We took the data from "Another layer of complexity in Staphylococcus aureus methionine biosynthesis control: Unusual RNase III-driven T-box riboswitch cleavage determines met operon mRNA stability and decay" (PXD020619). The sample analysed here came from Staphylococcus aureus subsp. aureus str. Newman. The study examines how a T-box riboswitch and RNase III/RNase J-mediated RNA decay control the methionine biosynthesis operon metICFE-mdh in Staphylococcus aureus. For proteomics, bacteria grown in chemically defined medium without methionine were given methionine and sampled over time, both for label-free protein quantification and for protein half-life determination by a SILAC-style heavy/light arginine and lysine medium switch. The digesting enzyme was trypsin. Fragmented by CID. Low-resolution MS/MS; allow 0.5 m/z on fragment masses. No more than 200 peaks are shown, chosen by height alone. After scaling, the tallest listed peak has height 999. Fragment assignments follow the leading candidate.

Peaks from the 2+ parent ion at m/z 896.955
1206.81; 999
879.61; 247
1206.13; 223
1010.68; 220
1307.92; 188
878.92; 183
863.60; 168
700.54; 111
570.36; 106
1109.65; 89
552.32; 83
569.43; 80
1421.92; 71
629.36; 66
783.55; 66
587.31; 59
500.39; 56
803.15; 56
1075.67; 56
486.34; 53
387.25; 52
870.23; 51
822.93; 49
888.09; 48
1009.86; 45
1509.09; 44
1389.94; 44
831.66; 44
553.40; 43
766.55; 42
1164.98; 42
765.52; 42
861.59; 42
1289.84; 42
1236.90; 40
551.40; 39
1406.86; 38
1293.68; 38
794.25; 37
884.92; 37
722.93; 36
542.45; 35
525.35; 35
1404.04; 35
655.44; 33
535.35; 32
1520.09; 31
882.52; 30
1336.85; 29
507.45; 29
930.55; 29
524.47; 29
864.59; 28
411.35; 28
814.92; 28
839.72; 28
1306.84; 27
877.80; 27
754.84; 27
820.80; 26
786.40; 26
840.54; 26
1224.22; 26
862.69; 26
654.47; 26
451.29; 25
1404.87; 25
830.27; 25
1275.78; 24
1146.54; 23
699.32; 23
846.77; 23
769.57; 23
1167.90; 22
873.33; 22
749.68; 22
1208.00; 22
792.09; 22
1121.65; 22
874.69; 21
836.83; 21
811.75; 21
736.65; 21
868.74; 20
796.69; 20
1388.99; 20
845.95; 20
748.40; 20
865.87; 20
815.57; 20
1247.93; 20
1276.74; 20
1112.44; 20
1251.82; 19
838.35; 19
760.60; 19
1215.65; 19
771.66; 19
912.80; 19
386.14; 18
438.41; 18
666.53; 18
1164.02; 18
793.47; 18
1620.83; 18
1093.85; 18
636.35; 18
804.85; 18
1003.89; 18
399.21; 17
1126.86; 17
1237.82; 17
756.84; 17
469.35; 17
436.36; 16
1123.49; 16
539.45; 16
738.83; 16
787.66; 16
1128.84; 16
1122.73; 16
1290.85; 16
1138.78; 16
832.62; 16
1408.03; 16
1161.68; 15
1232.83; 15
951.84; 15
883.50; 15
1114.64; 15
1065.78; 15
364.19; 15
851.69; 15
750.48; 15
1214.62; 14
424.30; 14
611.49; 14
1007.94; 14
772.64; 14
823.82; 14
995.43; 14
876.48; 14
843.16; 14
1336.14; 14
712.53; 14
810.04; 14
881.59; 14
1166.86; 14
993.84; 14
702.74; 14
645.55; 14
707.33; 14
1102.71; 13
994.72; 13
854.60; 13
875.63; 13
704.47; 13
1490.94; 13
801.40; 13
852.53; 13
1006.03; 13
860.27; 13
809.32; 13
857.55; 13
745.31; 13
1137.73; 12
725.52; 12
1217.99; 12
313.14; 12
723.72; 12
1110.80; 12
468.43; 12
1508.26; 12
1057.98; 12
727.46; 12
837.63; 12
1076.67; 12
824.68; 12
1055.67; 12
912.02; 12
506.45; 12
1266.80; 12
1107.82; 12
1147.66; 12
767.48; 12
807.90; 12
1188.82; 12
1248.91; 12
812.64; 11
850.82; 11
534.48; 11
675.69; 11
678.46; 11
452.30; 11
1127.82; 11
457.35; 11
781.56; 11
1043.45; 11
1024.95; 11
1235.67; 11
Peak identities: 387.25 (y3) | 486.34 (b5) | 500.39 (y4) | 569.43 (b6-H2O) | 570.36 (b6-NH3) | 587.31 (b6) | 629.36 (y5) | 700.54 (y6) | 765.52 (b8-H2O) | 766.55 (b8-NH3) | 767.48 (b8-NH3 isotope) | 783.55 (b8) | 863.60 (y7) | 864.59 (y7 isotope) | 930.55 (b9) | 1010.68 (y8) | 1075.67 (b10-H2O) | 1109.65 (y9) | 1110.80 (y9 isotope) | 1206.81 (y10) | 1208.00 (y10 isotope) | 1275.78 (b12-H2O) | 1289.84 (y11-H2O) | 1290.85 (y11-H2O isotope) | 1293.68 (b12) | 1307.92 (y11) | 1389.94 (b13-NH3) | 1406.86 (b13) | 1408.03 (b13 isotope) | 1421.92 (y12)
Candidate sequences: {"IGNSNTPVFYAEIMTK(+8)": "confident"}
Cleavages seen: 10 of 15 | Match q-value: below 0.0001 | Protein match: Uncharacterized protein (NWMN_1123, A0A0H3KFY5) | Organism: Staphylococcus aureus | Stretches of unproven order: I1-S4, M14-K16